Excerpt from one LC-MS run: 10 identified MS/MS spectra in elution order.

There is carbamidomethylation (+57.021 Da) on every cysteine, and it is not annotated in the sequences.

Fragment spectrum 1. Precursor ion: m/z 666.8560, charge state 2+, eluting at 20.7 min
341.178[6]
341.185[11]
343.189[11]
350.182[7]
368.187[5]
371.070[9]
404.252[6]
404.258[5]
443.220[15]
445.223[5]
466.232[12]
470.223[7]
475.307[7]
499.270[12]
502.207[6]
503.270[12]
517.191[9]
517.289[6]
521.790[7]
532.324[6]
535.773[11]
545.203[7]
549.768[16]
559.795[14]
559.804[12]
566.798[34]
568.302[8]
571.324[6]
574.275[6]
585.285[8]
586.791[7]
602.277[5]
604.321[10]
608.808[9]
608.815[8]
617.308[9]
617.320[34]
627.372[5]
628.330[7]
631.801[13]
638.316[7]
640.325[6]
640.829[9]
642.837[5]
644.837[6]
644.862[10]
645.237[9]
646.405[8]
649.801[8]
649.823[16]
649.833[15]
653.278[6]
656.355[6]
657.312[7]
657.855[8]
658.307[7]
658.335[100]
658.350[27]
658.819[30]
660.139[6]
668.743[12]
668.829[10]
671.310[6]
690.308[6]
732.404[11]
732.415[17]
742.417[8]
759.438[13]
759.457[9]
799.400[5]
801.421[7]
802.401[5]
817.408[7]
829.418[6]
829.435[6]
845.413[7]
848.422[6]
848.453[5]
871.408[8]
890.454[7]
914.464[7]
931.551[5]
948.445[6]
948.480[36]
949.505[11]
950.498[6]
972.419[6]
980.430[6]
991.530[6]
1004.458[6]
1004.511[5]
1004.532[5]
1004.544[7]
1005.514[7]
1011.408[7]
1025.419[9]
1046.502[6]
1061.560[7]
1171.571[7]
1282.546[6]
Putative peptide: VTQNMNLGATRK 99%
Mods: none
Error: -0.4 ppm
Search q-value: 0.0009
Organism: Candidatus Lokiarchaeum
Fragment assignments: [(404.26, "y3"), (443.22, "b4"), (475.31, "y4"), (532.32, "y5"), (566.80, "y10^2+"), (574.28, "b5"), (585.29, "b11-NH3^2+"), (608.81, "y11-NH3^2+"), (617.32, "y11^2+"), (657.86, "parent-H2O^2+"), (658.35, "parent-NH3^2+"), (742.42, "y7-NH3"), (759.44, "y7"), (1004.53, "y9")]

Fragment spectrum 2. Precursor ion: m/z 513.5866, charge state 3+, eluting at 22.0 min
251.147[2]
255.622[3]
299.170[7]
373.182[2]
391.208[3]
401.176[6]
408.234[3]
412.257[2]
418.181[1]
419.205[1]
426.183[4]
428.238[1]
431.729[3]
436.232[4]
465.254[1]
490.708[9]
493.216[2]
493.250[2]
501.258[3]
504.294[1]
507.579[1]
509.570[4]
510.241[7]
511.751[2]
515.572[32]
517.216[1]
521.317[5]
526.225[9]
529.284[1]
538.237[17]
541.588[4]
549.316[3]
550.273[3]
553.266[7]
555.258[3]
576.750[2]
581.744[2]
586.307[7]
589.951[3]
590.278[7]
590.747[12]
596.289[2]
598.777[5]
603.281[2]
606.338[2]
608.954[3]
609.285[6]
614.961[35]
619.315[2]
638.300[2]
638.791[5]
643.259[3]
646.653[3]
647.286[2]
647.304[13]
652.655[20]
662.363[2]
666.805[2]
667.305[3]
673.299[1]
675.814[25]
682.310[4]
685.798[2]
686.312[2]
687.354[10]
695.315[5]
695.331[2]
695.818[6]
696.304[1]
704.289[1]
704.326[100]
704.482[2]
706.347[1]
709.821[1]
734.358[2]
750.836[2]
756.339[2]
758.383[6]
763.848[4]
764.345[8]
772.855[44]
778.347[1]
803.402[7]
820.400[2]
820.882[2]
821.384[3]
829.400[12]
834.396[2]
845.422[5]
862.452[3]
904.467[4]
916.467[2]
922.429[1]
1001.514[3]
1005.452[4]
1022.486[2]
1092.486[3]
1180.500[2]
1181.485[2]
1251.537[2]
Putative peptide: RDEHPTDEAELVK 90%
Mods: none
Error: +0.5 ppm
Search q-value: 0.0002
Organism: Candidatus Lokiarchaeum
Fragment assignments: [(373.18, "a3"), (401.18, "b3"), (426.18, "b7^2+"), (490.71, "b8^2+"), (501.26, "y9^2+"), (507.58, "parent-H2O^3+"), (510.24, "a4"), (517.22, "b9-H2O^2+"), (526.23, "b9^2+"), (538.24, "b4"), (581.74, "b10-H2O^2+"), (590.75, "b10^2+"), (647.29, "b11^2+"), (803.40, "y7"), (904.47, "y8"), (1001.51, "y9"), (1180.50, "b10")]

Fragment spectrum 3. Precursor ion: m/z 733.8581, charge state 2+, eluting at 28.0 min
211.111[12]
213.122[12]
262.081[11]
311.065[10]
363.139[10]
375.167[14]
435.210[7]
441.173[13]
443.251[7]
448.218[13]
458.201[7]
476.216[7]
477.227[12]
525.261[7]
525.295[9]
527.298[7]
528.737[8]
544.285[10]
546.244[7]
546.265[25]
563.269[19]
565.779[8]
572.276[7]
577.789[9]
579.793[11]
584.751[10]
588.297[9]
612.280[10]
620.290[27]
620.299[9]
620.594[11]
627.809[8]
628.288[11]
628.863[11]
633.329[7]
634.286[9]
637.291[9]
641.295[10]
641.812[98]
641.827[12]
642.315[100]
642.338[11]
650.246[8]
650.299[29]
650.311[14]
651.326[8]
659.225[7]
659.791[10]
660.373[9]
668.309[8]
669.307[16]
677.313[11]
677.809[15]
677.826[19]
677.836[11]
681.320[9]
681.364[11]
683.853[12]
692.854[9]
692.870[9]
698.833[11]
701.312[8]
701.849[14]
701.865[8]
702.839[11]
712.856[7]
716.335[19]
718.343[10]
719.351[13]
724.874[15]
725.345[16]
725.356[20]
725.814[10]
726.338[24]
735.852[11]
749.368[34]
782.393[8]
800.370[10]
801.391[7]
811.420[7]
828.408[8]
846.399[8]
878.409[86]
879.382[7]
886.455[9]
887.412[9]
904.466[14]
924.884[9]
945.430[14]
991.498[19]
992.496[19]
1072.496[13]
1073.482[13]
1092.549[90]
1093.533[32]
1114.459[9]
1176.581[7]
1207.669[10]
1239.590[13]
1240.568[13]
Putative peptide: INM[+15.9949]TIEVSSAEEK 99%
Mods: oxidation on M3
Error: +3.1 ppm
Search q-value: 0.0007
Organism: Candidatus Lokiarchaeum
Fragment assignments: [(211.11, "b2-NH3"), (375.17, "b3"), (443.25, "int. TIEV"), (458.20, "b4-H2O"), (476.22, "b4"), (546.24, "y5-NH3"), (563.27, "y5"), (572.28, "b5-NH3"), (620.29, "y11^2+"), (650.30, "y6"), (668.31, "y12-H2O^2+"), (677.31, "y12^2+"), (677.81, "y12^2+ 13C"), (701.31, "b6-NH3"), (718.34, "b6"), (725.35, "parent-NH3^2+"), (749.37, "y7"), (878.41, "y8"), (887.41, "b8-NH3"), (991.50, "y9"), (992.50, "y9 13C"), (1092.55, "y10"), (1239.59, "y11")]

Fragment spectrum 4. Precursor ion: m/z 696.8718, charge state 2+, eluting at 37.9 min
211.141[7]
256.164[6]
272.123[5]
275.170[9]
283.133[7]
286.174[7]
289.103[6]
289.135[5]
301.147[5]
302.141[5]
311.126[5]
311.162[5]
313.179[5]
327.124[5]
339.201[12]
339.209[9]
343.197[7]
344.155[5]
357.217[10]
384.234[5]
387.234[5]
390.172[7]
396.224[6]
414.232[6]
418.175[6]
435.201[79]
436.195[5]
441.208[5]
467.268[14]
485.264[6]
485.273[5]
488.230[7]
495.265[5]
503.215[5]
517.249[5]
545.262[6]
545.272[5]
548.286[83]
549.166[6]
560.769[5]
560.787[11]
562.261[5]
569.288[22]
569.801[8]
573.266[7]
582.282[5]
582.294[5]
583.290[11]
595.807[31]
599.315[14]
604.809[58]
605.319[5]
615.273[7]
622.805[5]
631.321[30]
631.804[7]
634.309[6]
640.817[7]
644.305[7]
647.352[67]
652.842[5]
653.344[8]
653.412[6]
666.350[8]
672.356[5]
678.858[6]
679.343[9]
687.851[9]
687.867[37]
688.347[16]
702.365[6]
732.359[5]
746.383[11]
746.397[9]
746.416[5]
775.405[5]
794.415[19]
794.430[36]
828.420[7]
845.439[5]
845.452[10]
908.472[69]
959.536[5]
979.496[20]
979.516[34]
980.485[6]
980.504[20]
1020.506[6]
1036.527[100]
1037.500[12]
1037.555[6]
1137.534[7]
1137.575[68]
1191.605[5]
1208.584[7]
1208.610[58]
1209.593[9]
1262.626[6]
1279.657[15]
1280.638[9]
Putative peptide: IAATGANFVICQK 99%
Mods: only the fixed ones
Error: +4.3 ppm
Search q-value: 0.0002
Organism: Candidatus Lokiarchaeum
Fragment assignments: [(256.16, "b3"), (275.17, "y2"), (339.20, "b4-H2O"), (344.16, "int. TGAN"), (357.22, "b4"), (396.22, "b5-H2O"), (414.23, "b5"), (418.18, "y3-NH3"), (435.20, "y3"), (467.27, "b6-H2O"), (485.27, "b6"), (548.29, "y4"), (560.77, "y10-NH3^2+"), (569.29, "y10^2+"), (582.28, "b7-NH3"), (595.81, "y11-H2O^2+"), (599.32, "b7"), (604.81, "y11^2+"), (631.32, "y12-H2O^2+"), (631.80, "y12-NH3^2+"), (647.35, "y5"), (687.87, "parent-H2O^2+"), (688.35, "parent-NH3^2+"), (746.38, "b8"), (794.43, "y6"), (828.42, "b9-NH3"), (845.45, "b9"), (908.47, "y7"), (979.50, "y8"), (980.50, "y8 13C"), (1036.53, "y9"), (1137.58, "y10"), (1191.61, "y11-NH3"), (1208.61, "y11"), (1262.63, "y12-NH3"), (1279.66, "y12")]

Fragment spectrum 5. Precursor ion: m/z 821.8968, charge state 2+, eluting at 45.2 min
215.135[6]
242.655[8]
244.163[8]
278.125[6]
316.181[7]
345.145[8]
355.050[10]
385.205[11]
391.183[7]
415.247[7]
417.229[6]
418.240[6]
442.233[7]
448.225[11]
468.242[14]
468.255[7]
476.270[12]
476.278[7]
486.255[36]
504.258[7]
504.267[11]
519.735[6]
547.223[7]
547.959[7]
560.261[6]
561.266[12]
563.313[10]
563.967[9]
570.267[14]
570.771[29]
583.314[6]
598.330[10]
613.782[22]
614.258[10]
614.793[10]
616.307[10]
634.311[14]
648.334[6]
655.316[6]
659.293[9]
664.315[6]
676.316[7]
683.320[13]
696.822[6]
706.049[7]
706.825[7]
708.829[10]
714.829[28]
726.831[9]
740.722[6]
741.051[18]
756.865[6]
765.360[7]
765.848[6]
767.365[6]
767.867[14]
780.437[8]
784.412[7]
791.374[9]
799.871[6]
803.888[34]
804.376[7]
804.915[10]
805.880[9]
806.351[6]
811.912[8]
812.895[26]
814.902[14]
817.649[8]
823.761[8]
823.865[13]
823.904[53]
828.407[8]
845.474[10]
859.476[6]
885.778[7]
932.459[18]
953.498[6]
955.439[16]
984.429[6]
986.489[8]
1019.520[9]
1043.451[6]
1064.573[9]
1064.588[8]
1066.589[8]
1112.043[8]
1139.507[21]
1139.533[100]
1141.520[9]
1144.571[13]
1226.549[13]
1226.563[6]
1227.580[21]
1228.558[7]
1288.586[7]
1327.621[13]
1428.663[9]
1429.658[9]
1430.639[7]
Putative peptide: ITTTSPSGTYWSWR 99%
Mods: none
Error: +0.2 ppm
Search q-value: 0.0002
Organism: Candidatus Lokiarchaeum
Fragment assignments: [(215.14, "b2"), (316.18, "b3"), (391.18, "int. TTTS"), (417.23, "b4"), (448.23, "y3"), (476.27, "a5"), (486.26, "b5-H2O"), (504.27, "b5"), (561.27, "y9-H2O^2+"), (570.27, "y9^2+"), (583.31, "b6-H2O"), (613.78, "y10^2+"), (616.31, "y4-H2O"), (634.31, "y4"), (664.32, "y11^2+"), (714.83, "y12^2+"), (765.36, "y13^2+"), (812.90, "parent-H2O^2+"), (828.41, "b9-H2O"), (955.44, "y7"), (1139.53, "y9"), (1226.56, "y10"), (1327.62, "y11"), (1428.66, "y12"), (1429.66, "y12 13C")]

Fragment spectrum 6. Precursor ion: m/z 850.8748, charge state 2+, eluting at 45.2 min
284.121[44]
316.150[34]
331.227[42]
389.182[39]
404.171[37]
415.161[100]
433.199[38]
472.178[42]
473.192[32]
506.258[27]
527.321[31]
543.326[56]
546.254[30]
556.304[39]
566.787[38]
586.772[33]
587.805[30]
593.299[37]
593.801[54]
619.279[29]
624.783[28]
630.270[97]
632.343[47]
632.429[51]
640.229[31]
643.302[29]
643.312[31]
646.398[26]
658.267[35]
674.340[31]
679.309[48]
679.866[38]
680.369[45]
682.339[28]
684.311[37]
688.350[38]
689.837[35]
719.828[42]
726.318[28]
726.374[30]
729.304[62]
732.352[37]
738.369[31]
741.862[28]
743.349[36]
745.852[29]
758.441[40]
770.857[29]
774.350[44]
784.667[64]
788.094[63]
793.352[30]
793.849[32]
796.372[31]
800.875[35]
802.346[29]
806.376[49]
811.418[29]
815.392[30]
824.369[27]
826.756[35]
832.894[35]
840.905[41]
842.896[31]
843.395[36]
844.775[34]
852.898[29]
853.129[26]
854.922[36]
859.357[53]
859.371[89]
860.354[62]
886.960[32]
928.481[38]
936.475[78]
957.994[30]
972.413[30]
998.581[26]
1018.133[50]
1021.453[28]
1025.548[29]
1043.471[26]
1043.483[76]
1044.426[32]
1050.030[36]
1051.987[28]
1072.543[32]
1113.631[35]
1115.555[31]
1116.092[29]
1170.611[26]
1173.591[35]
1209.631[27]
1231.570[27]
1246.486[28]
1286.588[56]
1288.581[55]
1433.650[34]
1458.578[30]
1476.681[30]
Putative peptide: DPMAGWAIGCGPEDPK 90%
Mods: only the fixed ones
Error: +1.0 ppm
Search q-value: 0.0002
Organism: Candidatus Lokiarchaeum
Fragment assignments: [(415.16, "b4"), (472.18, "b5"), (630.27, "a6"), (658.27, "b6"), (679.31, "y13^2+"), (729.30, "b7"), (793.35, "y15^2+"), (793.85, "y15^2+ 13C"), (802.35, "y7"), (824.37, "b8-H2O"), (859.36, "y8"), (1043.48, "y10"), (1286.59, "y12")]

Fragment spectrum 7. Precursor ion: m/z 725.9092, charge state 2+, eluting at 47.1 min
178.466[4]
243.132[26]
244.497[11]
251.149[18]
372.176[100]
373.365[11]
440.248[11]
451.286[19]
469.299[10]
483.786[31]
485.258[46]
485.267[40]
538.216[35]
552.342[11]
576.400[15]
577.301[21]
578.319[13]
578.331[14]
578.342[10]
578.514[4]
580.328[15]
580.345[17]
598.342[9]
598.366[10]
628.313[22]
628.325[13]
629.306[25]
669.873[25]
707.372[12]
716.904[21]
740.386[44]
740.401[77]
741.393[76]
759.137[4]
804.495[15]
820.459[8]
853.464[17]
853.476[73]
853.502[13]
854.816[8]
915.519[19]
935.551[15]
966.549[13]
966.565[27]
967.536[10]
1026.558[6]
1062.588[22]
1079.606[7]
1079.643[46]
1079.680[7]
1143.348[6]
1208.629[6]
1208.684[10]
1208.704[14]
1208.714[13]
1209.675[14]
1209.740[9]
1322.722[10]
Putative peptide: IEELLIIVHDEK 90%
Mods: none
Error: -2.8 ppm
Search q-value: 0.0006
Organism: Candidatus Lokiarchaeum
Fragment assignments: [(243.13, "b2"), (372.18, "b3"), (469.30, "int. ELLI"), (483.79, "y8^2+"), (485.26, "b4"), (580.33, "b5-H2O"), (598.34, "b5"), (716.90, "parent-H2O^2+"), (740.39, "y6"), (853.48, "y7"), (966.57, "y8"), (1079.64, "y9"), (1208.68, "y10")]

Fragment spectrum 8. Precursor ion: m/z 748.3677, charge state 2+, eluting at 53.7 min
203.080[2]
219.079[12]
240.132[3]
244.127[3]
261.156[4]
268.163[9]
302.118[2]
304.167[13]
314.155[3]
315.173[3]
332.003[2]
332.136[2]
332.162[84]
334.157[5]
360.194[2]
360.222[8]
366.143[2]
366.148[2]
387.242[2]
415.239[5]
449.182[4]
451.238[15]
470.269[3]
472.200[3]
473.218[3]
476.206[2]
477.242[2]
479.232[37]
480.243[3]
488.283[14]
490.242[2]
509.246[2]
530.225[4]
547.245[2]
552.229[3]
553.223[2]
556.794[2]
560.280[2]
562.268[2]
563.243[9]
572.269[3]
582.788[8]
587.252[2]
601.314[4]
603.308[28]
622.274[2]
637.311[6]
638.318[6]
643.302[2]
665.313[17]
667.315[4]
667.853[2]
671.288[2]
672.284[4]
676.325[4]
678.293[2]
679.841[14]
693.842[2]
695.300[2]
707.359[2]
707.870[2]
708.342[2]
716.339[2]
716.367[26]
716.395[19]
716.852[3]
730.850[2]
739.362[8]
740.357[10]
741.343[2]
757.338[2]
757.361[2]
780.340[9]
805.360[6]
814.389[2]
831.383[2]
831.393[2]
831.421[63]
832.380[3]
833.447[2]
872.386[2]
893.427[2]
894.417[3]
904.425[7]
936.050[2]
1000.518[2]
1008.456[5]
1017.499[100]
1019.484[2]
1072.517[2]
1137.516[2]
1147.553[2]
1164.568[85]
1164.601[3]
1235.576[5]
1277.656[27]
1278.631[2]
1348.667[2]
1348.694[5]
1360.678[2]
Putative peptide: M[+15.9949]ALFWDLDQVNK 99%
Mods: oxidation on M1
Error: +2.1 ppm
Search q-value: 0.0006
Organism: Candidatus Lokiarchaeum
Fragment assignments: [(219.08, "b2"), (244.13, "y2-NH3"), (261.16, "y2"), (268.16, "b3-CH4SO"), (304.17, "a3"), (314.16, "b3-H2O"), (332.16, "b3"), (334.16, "int. FW"), (360.22, "y3"), (449.18, "int. FWD"), (451.24, "a4"), (470.27, "y4-H2O"), (479.23, "b4"), (488.28, "y4"), (509.25, "y8^2+"), (530.23, "int. WDLD"), (562.27, "int. LFWD"), (582.79, "y9^2+"), (601.31, "b5-CH4SO"), (603.31, "y5"), (665.31, "b5"), (716.34, "b6-CH4SO"), (716.37, "parent-CH4SO^2+"), (716.40, "y6"), (739.36, "parent-H2O^2+"), (780.34, "b6"), (814.39, "y7-NH3"), (831.42, "y7"), (893.43, "b7"), (1008.46, "b8"), (1017.50, "y8"), (1147.55, "y9-NH3"), (1164.57, "y9"), (1235.58, "b10"), (1277.66, "y10"), (1348.69, "y11")]

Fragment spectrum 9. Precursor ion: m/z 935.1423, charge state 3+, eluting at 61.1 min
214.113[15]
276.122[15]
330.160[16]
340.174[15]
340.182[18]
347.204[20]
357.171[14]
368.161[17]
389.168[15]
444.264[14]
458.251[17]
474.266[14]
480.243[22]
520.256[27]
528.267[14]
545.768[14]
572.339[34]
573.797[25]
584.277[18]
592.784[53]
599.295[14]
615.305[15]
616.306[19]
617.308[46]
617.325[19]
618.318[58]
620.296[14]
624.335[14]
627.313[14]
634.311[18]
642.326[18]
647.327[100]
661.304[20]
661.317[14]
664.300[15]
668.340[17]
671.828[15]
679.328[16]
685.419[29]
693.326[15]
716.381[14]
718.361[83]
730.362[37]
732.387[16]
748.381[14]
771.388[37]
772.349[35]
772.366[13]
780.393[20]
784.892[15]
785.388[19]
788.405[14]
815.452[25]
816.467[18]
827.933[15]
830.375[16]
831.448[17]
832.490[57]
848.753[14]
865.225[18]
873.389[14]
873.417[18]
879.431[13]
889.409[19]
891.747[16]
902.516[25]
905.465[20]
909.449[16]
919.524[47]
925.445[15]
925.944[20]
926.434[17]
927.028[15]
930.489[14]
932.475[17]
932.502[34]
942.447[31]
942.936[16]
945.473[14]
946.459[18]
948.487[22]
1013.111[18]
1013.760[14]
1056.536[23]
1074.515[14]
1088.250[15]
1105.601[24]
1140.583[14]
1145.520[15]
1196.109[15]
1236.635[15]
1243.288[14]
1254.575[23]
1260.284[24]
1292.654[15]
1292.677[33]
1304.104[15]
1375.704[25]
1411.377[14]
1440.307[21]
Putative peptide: MIGPNCVGIQNVDIGMNASFIQSPIK 90%
Mods: only the fixed ones
Error: +6.6 ppm
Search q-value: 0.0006
Organism: Candidatus Lokiarchaeum
Fragment assignments: [(572.34, "y5"), (618.32, "y11^2+"), (685.42, "y6"), (772.35, "b7"), (815.45, "y7-NH3"), (832.49, "y7"), (902.52, "y8-NH3"), (919.52, "y8"), (925.45, "b9-NH3"), (942.45, "b9"), (1292.68, "y12")]

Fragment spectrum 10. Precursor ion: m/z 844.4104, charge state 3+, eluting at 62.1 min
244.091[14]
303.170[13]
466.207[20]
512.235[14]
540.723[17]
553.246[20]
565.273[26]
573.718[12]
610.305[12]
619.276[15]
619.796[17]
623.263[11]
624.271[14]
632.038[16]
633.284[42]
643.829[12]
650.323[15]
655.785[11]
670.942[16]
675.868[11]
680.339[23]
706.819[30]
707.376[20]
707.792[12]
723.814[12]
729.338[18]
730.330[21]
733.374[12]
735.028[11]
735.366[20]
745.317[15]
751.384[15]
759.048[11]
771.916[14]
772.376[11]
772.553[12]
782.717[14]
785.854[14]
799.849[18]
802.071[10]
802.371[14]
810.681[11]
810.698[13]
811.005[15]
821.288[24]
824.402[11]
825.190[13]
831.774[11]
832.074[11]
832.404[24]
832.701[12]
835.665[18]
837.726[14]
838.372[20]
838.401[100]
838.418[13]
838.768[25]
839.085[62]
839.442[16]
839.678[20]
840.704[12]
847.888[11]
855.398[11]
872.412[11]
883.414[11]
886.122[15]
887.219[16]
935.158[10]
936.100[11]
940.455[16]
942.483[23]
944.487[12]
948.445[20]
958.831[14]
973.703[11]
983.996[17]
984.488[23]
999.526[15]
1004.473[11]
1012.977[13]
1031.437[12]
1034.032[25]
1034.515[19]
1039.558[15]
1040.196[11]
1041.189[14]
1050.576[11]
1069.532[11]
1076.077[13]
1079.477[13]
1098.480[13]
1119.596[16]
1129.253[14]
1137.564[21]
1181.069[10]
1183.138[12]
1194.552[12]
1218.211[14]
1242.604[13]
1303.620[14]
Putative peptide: EAGAHVPSTYDHFGELIAEVFNK 90%
Mods: none
Error: -1.4 ppm
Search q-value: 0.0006
Organism: Candidatus Lokiarchaeum
Fragment assignments: [(466.21, "b5"), (565.27, "b6"), (624.27, "b12-H2O^2+"), (633.28, "b12^2+"), (706.82, "b13^2+"), (707.38, "y6"), (751.38, "y13-NH3^2+"), (799.85, "b15^2+"), (832.40, "b9-H2O"), (838.40, "parent-H2O^3+"), (948.45, "b18^2+"), (984.00, "y17^2+"), (1012.98, "b19^2+"), (1119.60, "y10"), (1137.56, "y20^2+")]

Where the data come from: The sample derives from Candidatus Lokiarchaeum ossiferum. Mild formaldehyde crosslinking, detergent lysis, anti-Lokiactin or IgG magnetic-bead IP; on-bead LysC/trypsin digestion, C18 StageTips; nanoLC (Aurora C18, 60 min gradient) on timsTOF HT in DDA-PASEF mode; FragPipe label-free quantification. Conditions of this sample: material: formaldehyde-crosslinked cell lysate; treatment: IgG beads (control); extract: immunoprecipitation, on-bead digest. Proteolytic enzyme: trypsin. Instrument for these spectra: timsTOF HT.